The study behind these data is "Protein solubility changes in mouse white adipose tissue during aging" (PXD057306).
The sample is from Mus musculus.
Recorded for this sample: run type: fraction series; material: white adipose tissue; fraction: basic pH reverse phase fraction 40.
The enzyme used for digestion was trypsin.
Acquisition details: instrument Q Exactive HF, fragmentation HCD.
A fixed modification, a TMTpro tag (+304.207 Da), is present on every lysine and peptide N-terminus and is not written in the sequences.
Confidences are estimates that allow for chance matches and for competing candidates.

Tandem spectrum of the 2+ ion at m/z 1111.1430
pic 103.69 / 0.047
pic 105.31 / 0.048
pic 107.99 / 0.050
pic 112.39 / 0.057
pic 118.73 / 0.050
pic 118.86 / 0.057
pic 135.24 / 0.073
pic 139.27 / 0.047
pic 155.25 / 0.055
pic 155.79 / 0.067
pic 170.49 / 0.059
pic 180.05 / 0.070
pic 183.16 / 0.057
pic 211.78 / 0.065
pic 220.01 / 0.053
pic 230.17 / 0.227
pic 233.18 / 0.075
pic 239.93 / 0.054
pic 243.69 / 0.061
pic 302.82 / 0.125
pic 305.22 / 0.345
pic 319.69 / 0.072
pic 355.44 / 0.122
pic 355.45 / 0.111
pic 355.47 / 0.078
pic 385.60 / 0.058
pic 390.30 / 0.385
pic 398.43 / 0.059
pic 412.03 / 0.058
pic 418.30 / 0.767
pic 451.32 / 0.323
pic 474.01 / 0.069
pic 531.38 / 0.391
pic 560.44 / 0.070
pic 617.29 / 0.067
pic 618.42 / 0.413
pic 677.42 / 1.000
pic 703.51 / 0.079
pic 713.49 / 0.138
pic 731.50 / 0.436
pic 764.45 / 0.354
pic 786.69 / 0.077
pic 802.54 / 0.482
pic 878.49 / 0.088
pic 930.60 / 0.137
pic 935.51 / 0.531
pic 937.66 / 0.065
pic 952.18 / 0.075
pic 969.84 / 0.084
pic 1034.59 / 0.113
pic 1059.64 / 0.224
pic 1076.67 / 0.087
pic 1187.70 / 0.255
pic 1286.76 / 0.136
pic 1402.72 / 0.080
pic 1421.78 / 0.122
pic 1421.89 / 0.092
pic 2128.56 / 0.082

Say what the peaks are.
mz,ion
451.32,y1 +K
677.42,y3 +PE
764.45,y4 +S
878.49,y5 +N
935.51,y6 +G
1034.59,y7 +V
418.30,b1 +I
531.38,b2 +L
618.42,b3 +S
731.50,b4 +L
802.54,b5 +A
930.60,b6 +Q
1059.64,b7 +E
1187.70,b8 +Q
1286.76,b9 +V
1402.72,y10-NH3
713.49,b4-H2O
390.30,a1
703.51,a4
305.22,whole tag

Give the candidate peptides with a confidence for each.
ILSLAQEQVGNSPEK
How sure: confident